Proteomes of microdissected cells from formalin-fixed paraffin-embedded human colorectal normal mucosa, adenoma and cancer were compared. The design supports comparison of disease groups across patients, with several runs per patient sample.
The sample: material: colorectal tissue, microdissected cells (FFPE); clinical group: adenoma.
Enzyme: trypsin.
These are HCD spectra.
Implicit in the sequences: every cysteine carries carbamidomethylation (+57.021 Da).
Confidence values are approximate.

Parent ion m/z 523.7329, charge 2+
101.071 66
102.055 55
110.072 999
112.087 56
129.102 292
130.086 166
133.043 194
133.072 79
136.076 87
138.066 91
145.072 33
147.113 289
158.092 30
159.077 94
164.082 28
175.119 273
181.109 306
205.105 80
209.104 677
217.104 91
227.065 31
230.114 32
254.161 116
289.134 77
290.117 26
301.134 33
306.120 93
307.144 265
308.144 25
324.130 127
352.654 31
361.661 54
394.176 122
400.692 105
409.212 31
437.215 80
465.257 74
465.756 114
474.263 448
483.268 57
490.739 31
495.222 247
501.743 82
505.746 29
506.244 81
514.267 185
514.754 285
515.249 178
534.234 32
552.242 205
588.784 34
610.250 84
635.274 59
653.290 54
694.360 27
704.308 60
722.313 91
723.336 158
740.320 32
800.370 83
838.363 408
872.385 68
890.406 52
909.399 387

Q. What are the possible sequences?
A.
1) HADIDTSCK (almost certain, 99%)

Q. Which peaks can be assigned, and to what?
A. 147.113 [y1] | 307.144 [y2] | 394.176 [y3] | 495.222 [y4] | 610.250 [y5] | 723.336 [y6] | 838.363 [y7] | 909.399 [y8] | 209.104 [b2] | 324.130 [b3] | 437.215 [b4] | 552.242 [b5] | 653.290 [b6] | 740.320 [b7] | 129.102 [y1-H2O] | 130.086 [y1-NH3] | 289.134 [y2-H2O] | 290.117 [y2-NH3] | 306.120 [b3-H2O] | 534.234 [b5-H2O] | 635.274 [b6-H2O] | 722.313 [b7-H2O] | 361.661 [b7-H2O 2+] | 181.109 [a2] | 110.072 [immonium H] | 133.043 [immonium C(cam)]